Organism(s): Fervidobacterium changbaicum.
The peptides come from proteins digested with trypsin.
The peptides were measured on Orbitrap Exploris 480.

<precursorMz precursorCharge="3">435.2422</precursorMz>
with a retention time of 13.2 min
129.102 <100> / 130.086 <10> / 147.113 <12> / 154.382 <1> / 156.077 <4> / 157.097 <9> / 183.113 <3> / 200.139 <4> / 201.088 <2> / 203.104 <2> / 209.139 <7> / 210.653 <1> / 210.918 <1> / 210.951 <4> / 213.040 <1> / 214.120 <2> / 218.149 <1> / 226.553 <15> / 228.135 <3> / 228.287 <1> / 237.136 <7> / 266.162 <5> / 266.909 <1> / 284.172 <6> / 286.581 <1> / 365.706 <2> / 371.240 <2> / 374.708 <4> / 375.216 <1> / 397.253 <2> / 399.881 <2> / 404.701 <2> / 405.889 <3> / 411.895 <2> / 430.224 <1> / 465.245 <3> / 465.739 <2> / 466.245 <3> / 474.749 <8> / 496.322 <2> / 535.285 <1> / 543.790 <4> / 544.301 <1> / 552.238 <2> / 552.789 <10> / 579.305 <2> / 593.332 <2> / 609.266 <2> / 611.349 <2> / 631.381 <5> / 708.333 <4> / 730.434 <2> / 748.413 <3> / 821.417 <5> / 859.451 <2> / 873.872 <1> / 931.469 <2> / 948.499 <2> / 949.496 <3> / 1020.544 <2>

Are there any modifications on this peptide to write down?
The answer is no.

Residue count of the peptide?
A total of 12 residues.

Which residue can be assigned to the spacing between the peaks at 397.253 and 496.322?
A residue mass of 99.068, that of valine (V), matches the observed gap of 99.069.

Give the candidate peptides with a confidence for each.
AKGVAEHDVIHK
Confidence in the match: 99%
Next best: none found

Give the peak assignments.
y1-H2O (129.10); y1-NH3 (130.09); y1 (147.11); b2-NH3 (183.11); b2 (200.14); internal GVA (228.14); y2-H2O (266.16); y2 (284.17); y6-H2O++ (365.71); y6++ (374.71); y3 (397.25); b8++ (404.70); y7-H2O++ (430.22); internal HDVI (465.25); y8-H2O++ (465.74); y8-H2O++ iso1 (466.25); y8++ (474.75); y4 (496.32); y10-H2O++ (543.79); y10++ (552.79); b11++ (579.31); y5-H2O (593.33); y5 (611.35); y6 (748.41); y7-H2O (859.45); y8-NH3 (931.47); y8 (948.50); b10 (1020.54)

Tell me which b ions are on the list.
b2, b8, b10 and b11.

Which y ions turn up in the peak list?
y1, y2, y3, y4, y5, y6, y8 and y10.

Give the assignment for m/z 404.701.
Ion b8++ is the peak at m/z 404.701: the first 8 residues (AKGVAEHD), charge 2+.

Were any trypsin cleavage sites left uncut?
It contains 1, located after K2.